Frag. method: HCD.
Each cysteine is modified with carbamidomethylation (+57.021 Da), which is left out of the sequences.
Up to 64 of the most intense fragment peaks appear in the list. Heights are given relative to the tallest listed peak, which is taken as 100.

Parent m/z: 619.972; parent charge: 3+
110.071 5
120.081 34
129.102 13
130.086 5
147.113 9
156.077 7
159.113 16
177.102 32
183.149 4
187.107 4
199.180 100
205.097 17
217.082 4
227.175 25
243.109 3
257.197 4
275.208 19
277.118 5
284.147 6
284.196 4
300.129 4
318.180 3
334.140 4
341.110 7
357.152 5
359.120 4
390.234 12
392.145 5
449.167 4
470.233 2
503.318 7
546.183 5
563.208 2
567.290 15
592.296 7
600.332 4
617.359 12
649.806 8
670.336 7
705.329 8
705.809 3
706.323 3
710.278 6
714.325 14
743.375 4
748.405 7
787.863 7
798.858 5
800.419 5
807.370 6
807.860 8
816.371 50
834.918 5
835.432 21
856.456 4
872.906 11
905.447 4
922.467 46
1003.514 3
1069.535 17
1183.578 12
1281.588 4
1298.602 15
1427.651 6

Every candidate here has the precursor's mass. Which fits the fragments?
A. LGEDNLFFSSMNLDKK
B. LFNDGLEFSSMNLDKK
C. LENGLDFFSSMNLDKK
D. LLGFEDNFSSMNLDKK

D = LLGFEDNFSSMNLDKK. The matched b and y ions number 10 for A, 10 for B, 10 for C and 20 for D.

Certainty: 99%
Labelled peaks:
- y1, 147.113
- y2, 275.208
- y3, 390.234
- y4, 503.318
- y5, 617.359
- y6, 748.405
- y7, 835.432
- y8, 922.467
- y9, 1069.535
- y10, 1183.578
- y10++, 592.296
- y11, 1298.602
- y11++, 649.806
- y12, 1427.651
- y12++, 714.325
- y13++, 787.863
- y14++, 816.371
- y15++, 872.906
- b2, 227.175
- b3, 284.196
- y1-H2O, 129.102
- y1-NH3, 130.086
- y2-H2O, 257.197
- y3-NH3++, 187.107
- y5-NH3, 600.332
- y8-NH3, 905.447
- y11-NH3, 1281.588
- y12-NH3++, 705.809
- y14-H2O++, 807.370
- y14-NH3++, 807.860
- a2, 199.180
- int. GF-CO, 177.102
- int. GF, 205.097
- int. FE, 277.118
- int. LGF, 318.180
- int. GFE, 334.140
- int. EDN-H2O, 341.110
- int. EDN, 359.120
- int. FED, 392.145
- int. GFED, 449.167
- imm(F), 120.081